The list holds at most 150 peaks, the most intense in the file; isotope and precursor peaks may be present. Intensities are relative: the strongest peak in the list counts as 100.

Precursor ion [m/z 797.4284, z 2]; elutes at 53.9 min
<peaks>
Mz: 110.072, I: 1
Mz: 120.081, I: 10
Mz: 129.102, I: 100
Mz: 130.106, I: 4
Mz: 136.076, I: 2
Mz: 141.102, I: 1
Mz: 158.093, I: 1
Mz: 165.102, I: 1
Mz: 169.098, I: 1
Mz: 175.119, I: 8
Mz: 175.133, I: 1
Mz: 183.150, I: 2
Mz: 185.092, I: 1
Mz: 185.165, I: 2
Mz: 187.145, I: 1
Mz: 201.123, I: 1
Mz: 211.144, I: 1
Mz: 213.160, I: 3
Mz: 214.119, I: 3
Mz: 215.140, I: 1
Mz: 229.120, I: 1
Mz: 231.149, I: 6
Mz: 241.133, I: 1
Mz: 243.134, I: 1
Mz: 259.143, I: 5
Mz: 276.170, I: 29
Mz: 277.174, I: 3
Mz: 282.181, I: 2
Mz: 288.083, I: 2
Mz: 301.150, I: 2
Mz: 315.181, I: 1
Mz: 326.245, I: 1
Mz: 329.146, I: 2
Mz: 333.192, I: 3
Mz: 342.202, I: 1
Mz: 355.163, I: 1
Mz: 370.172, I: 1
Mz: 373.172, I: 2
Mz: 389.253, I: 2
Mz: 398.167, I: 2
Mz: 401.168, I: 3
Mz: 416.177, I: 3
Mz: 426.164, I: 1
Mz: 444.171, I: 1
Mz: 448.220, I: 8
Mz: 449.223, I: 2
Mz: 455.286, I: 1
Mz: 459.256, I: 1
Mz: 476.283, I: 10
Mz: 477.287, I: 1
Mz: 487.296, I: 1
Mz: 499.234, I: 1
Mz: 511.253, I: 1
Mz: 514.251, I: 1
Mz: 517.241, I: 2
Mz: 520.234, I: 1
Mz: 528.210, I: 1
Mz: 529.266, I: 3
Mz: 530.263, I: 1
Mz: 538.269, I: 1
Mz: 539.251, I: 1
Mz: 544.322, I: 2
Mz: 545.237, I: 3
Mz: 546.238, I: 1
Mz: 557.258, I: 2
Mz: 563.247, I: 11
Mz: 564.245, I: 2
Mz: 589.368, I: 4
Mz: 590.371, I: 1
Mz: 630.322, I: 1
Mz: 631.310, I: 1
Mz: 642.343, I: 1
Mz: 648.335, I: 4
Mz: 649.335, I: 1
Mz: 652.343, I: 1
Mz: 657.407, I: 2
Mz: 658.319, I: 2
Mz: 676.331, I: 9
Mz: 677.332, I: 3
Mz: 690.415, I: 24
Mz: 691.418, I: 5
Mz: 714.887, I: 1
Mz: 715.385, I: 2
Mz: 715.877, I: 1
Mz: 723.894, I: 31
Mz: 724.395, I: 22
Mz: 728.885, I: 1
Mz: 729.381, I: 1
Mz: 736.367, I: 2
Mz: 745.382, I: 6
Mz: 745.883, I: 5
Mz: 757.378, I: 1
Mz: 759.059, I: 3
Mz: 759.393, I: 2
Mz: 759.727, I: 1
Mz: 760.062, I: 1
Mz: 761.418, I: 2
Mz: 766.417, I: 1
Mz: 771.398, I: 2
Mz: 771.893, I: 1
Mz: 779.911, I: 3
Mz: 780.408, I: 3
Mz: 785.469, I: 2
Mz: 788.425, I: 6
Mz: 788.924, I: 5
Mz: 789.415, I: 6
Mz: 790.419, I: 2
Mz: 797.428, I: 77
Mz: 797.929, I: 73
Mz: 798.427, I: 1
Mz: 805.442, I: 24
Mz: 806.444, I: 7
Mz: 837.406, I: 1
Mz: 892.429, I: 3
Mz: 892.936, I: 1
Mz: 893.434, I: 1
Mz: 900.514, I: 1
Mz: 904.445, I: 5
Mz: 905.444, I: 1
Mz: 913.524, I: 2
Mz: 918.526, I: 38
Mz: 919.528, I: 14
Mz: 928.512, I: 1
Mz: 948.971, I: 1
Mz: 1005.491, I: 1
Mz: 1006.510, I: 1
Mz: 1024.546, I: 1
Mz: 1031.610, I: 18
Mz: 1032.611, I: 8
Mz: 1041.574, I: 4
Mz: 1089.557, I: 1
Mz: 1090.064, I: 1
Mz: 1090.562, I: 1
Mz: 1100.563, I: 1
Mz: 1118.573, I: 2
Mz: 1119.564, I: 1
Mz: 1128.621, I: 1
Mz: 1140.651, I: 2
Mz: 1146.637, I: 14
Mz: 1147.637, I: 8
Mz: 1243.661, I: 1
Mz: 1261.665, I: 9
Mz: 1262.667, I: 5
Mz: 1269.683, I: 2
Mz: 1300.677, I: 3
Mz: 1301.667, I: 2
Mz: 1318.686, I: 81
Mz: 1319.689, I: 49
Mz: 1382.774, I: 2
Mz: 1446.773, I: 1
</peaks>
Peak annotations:
mz,ion
175.12,y1
389.25,y3
476.28,y4
589.37,y5
690.42,y6
805.44,y7
918.53,y8
1031.61,y9
1146.64,y10
1261.67,y11
1446.77,y13
723.89,y13(2+)
276.17,b2
333.19,b3
448.22,b4
563.25,b5
676.33,b6
789.42,b7
904.45,b8
1005.49,b9
1118.57,b10
1318.69,b12
158.09,y1-17
459.26,y4-17
900.51,y8-18
1128.62,y10-18
1243.66,y11-18
714.89,y13-18(2+)
715.39,y13-17(2+)
259.14,b2-17
315.18,b3-18
545.24,b5-18
658.32,b6-18
771.40,b7-18
1100.56,b10-18
1300.68,b12-18
648.34,a6
761.42,a7
788.43,precursor-18(2+)
797.43,precursor(2+)
187.15,int TI-28
201.12,int IS
215.14,int TI
229.12,int DI
288.08,int GDD
301.15,int KGD
342.20,int DIL
401.17,int GDDI
416.18,int KGDD
120.08,immonium F
277.17,b2 13C
449.22,b4 13C
477.29,y4 13C
546.24,b5-18 13C
564.25,b5 13C
590.37,y5 13C
649.34,a6 13C
677.33,b6 13C
691.42,y6 13C
715.88,y13-17(2+) 13C
724.40,y13(2+) 13C
788.92,precursor-18(2+) 13C
790.42,b7 13C
797.93,precursor(2+) 13C
798.43,precursor(2+) 13C2
806.44,y7 13C
905.44,b8 13C
919.53,y8 13C
1006.51,b9 13C
1032.61,y9 13C
1119.56,b10 13C
1147.64,y10 13C
1262.67,y11 13C
1301.67,b12-18 13C
1319.69,b12 13C
Likeliest peptide: FKGDDILDTISLTR 0.99
Mods: none
Molecular formula: C70H116N18O24
Precursor mass error: +0.8 ppm
Intensity explained: 77%
Protein's organism: Photorhabdus laumondii
Precursor neutral mass: 1592.842 Da
Order not shown by the fragments: none
Apparently also in the isolation window: LVLEVQQQLGGGVVR, charge 2, m/z 797.97; its peaks: b2 213.16, b3 326.25, b4 455.29, y5 487.30, y6 544.32, y7 657.41, y8 785.47, y9 913.52, y10 1041.57, y11 1140.65, y12 1269.68, y13 1382.77

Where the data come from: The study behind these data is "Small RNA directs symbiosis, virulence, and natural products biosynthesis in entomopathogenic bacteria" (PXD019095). The sample is from Photorhabdus laumondii. The proteins had been digested by trypsin. Note that the instrument was Q Exactive.